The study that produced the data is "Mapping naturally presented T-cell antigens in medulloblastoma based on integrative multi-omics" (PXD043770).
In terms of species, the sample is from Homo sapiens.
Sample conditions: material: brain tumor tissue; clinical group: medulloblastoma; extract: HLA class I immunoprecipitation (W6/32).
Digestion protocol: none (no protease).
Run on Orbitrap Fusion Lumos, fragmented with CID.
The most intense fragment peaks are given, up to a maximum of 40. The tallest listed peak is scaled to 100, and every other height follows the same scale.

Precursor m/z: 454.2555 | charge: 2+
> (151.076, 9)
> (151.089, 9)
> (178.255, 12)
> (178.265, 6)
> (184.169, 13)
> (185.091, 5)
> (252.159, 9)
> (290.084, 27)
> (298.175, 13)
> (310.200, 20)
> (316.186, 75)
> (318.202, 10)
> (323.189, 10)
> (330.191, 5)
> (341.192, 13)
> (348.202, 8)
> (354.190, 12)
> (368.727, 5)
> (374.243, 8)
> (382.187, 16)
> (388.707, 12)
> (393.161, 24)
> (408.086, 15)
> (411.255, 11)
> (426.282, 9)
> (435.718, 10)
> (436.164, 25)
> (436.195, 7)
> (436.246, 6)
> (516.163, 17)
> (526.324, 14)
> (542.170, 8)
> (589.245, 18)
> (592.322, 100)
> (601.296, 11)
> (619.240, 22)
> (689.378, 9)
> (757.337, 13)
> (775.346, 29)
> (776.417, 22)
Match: FPHPLPSL
Conf.: 95%
Alternatives: none in contention
Modifications: none | Chemical formula: C45H66N10O10 | Monoisotopic mass: 906.4963 Da | Precursor error: +0.1 ppm | Share of listed intensity explained: 46% | Backbone bonds with an ion: 4 of 7 | Protein match: Splicing factor 1 (SF1, Q15637) | Protein's organism: Homo sapiens | Precursor neutral mass: 906.496 Da | Stretches of unproven order: F1-H3, P4-L5
What each peak is: 592.32 b5; 316.19 y3; 776.42 b7; 382.19 b3; 526.32 y5; 298.18 y3-H2O; 388.71 b7++; 354.19 a3; 411.26 y4-H2O; 323.19 y6-H2O++; 689.38 b6; 348.20 internal-HPL; 185.09 internal-PS